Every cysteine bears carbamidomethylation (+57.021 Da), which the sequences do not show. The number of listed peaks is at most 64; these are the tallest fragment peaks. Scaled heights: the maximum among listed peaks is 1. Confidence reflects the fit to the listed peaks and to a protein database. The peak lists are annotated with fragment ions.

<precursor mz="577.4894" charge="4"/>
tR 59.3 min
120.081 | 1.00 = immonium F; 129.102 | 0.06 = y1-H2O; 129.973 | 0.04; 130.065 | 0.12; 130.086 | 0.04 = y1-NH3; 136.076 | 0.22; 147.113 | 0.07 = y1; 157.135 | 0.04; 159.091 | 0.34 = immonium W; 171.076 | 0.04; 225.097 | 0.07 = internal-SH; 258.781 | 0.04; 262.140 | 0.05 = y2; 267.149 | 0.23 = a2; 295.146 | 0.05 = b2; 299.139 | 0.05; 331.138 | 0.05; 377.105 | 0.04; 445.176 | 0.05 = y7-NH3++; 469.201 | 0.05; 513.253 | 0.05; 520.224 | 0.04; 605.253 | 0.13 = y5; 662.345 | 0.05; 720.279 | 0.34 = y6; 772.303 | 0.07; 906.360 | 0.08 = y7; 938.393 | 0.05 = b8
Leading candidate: FFTSHNGM[Oxidation]QFSTWDNDNDK (strong)
Mods: oxidation on M8 | Calculated monoisotopic mass: 2305.9335 Da | Backbone bonds with an ion: 7 of 18 | Protein match: Fibrinogen gamma chain (FGG, P02679) | Organism: Homo sapiens | Observed mass: 2305.928 Da

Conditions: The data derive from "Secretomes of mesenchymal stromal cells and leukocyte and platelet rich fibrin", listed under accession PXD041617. Taxon: Homo sapiens. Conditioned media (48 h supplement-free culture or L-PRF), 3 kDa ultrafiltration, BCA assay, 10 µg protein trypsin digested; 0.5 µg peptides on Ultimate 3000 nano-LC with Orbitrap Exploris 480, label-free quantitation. Sample details: material: L-PRF conditioned medium; extract: conditioned medium, 3 kDa ultrafiltration. Protease for the digest: trypsin. Ion dissociation was performed by HCD.